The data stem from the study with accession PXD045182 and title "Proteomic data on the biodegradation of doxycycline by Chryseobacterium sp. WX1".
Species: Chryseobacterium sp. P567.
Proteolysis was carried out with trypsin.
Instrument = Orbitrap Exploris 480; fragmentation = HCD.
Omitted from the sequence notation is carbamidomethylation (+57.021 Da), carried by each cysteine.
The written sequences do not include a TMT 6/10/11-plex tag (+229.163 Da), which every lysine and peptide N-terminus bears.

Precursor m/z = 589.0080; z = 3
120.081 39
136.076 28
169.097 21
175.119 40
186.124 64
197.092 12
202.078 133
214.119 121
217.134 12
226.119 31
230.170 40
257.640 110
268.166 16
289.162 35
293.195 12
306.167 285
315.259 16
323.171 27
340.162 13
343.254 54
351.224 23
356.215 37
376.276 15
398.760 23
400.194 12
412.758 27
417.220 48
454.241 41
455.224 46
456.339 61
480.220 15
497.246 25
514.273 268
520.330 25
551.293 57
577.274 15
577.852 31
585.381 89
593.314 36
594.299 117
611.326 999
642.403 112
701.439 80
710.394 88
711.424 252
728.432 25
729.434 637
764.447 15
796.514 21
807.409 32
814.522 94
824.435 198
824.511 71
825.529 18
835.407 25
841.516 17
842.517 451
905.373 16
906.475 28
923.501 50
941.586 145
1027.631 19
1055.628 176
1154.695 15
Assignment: LLEGSIVNVPPQGGR
ID confidence: 99%
Mass error: -4.2 ppm; Share of listed intensity explained: 86%; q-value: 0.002; Measured neutral mass: 1764.002 Da; Stretches of unproven order: none
Assignments:
y1 +R 175.119
y3 +GG 289.162
y4 +Q 417.220
y5 +P 514.273
y5(2+) 257.640
y6 +P 611.326
y6(2+) 306.167
y7 +V 710.394
y8 +N 824.435
y9 +V 923.501
b1 +L 343.254
b2 +L 456.339
b3 +E 585.381
b4 +G 642.403
b5 +S 729.434
b6 +I 842.517
b7 +V 941.586
b8 +N 1055.628
b9 +V 1154.695
y4-17 400.194
y5-17 497.246
y6-17 594.299
y8-17 807.409
y9-17 906.475
b5-18 711.424
b6-18 824.511
a1 315.259
a5 701.439
a6 814.522
a8 1027.631
internal-VN-28 186.124
internal-VN 214.119
internal-PQ 226.119
internal-PPQ 323.171
internal-PQGG 340.162
tag ion 230.170